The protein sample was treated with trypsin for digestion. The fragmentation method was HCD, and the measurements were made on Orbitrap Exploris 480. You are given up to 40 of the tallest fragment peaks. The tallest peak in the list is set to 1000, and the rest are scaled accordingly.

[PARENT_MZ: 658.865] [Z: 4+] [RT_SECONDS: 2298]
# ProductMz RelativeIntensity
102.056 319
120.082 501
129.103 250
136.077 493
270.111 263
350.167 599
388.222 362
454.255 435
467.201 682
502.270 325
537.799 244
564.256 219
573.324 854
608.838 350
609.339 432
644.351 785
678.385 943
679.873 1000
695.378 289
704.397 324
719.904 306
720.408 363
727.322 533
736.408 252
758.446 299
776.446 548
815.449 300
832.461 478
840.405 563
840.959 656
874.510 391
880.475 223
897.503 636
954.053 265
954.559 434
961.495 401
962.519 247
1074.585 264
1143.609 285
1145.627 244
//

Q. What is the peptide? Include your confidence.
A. LPLGEPAPVEASLAAAAIEQHIAAHR (confidence 99%)

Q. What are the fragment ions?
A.
* 102.06 = imm E
* 454.26 = y4
* 537.80 = y9++
* 573.32 = y10++
* 608.84 = y11++
* 609.34 = y11++ 13C
* 644.35 = y12++
* 678.39 = b7
* 679.87 = y13++
* 704.40 = y6
* 736.41 = y14++
* 815.45 = y16++
* 832.46 = y7
* 874.51 = b9
* 961.50 = y8
* 1074.59 = b11
* 1143.61 = b12-H2O
* 1145.63 = y10
Probable second peptide in the scan: SHQNPYIIELYEKFLGKPLSEK (4+, m/z 659.11): b4 467.20, b5 564.26, b6 727.32, y7 758.45, b7 840.41